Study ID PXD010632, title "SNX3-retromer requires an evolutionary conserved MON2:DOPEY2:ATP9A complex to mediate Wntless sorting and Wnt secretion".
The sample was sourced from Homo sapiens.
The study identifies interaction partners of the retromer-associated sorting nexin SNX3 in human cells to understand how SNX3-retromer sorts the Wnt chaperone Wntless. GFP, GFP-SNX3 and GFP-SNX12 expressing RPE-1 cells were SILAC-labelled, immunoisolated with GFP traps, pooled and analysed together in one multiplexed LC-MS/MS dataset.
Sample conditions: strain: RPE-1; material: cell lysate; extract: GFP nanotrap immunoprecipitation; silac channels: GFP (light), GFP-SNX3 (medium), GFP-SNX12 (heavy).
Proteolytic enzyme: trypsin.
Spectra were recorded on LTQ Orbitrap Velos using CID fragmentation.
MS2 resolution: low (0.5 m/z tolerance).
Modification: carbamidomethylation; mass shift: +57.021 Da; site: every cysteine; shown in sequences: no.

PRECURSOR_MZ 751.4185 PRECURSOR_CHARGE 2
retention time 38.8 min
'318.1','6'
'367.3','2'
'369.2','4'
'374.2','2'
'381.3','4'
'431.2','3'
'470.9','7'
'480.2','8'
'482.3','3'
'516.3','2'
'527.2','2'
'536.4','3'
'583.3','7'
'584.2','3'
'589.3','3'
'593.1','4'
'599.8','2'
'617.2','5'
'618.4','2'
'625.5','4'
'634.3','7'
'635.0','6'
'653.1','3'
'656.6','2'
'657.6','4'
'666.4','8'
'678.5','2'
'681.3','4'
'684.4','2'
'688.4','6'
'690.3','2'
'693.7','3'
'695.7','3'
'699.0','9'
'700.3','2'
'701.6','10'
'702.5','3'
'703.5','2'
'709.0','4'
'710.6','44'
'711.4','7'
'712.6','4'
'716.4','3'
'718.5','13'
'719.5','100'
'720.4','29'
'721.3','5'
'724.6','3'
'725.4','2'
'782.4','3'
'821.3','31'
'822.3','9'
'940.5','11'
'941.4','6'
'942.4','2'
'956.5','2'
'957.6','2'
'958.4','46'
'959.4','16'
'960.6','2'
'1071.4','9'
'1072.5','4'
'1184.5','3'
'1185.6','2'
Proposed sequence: AVM[+15.9949]LLHTHTITSR[+6.0201], probability 99%
Formula: C58[13C]6H110N20O19S
Calculated monoisotopic mass: 1500.8178 Da
Matched intensity: 32%
From protein: Stalled ribosome sensor GCN1 (GCN1, Q92616)
Order taken from the database: A1-M3, T11-R13
Peak annotations: 958.4 y8; 821.3 y7; 959.4 y8 M+1; 940.5 y8-H2O; 1071.4 y9; 822.3 y7 M+1; 583.3 y5; 318.1 b3; 681.3 b6; 369.2 y3; 1072.5 y9 M+1; 584.2 y5 M+1; 482.3 y4; 431.2 b4; 1184.5 y10; 782.4 b7; 1185.6 y10 M+1